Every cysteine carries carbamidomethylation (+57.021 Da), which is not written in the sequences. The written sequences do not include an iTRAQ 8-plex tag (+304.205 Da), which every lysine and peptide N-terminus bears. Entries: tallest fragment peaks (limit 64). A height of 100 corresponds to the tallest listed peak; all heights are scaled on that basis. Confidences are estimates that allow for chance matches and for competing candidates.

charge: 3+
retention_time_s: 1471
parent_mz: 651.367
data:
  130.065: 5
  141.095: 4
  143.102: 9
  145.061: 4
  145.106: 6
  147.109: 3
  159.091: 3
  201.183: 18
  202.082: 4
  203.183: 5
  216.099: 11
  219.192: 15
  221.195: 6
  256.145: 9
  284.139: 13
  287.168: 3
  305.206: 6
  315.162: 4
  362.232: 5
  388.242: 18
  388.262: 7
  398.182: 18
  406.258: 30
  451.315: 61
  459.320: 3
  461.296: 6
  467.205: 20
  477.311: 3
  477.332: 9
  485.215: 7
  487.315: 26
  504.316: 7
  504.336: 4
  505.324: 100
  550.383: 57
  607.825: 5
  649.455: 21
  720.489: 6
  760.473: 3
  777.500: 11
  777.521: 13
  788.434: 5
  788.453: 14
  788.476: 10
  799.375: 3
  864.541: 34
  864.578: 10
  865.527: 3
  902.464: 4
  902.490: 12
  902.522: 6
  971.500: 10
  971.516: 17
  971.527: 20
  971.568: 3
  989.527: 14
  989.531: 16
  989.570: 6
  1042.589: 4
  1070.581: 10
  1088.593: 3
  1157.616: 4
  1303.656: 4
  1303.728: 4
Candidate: TVPWNSVSGAVVK [high]
Matched intensity: 65% | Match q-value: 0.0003 | Precursor neutral mass: 1951.079 Da
Ion assignments: int. SG = 145.061 | W immonium = 159.091 | int. NS = 202.082 | int. SGA = 216.099 | int. PW-CO = 256.145 | int. PW = 284.139 | int. VSGA = 315.162 | int. PWN = 398.182 | b1 = 406.258 | y1 = 451.315 | a2 = 477.332 | int. PWNS = 485.215 | b2-H2O = 487.315 | b2 = 505.324 | y2 = 550.383 | y3 = 649.455 | y4 = 720.489 | y5-NH3 = 760.473 | y5 = 777.500 | b4 = 788.453 | y6 = 864.541 | b5 = 902.490 | b6-H2O = 971.527 | b6 = 989.531 | b7-H2O = 1070.581 | b7 = 1088.593 | b8-H2O = 1157.616

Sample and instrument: Organism: Arachis hypogaea. Recorded for this sample: run type: fraction series; material: shell; extract: high-pH reversed-phase peptide fraction; itraq channels: mixed treatment conditions. Proteolysis was carried out with trypsin. The instrument used was TripleTOF 5600.